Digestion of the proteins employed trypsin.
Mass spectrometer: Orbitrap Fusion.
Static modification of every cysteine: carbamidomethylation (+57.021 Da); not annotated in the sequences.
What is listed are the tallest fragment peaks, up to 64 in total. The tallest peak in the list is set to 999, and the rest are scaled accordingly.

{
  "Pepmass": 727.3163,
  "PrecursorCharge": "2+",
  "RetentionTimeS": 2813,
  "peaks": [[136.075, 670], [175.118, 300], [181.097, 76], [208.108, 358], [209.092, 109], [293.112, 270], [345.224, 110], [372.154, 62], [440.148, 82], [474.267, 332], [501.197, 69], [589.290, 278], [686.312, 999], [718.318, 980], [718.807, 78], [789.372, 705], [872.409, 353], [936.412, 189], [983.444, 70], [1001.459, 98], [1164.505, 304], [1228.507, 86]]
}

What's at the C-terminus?
That is arginine (R).

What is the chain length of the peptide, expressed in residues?
The peptide is 12 residues long.

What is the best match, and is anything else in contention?
QPYEM[Oxidation]AEDEAVR (confidence 99%)

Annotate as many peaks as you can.
175.118 y1; 345.224 y3; 474.267 y4; 589.290 y5; 789.372 y7; 936.412 y8; 1228.507 y10; 872.409 y8-CH4SO; 208.108 b2-H2O; 209.092 b2-NH3; 372.154 b3-NH3; 501.197 b4-NH3; 718.318 precursor-H2O++; 718.807 precursor-NH3++; 293.112 internal YE; 440.148 internal YEM[Oxidation]; 136.075 immonium Y

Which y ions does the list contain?
y1, y3, y4, y5, y7, y8 and y10.

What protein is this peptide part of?
Uncharacterized protein (CHLRE_05g248100v5, A0A2K3DS08), residues 107 to 118.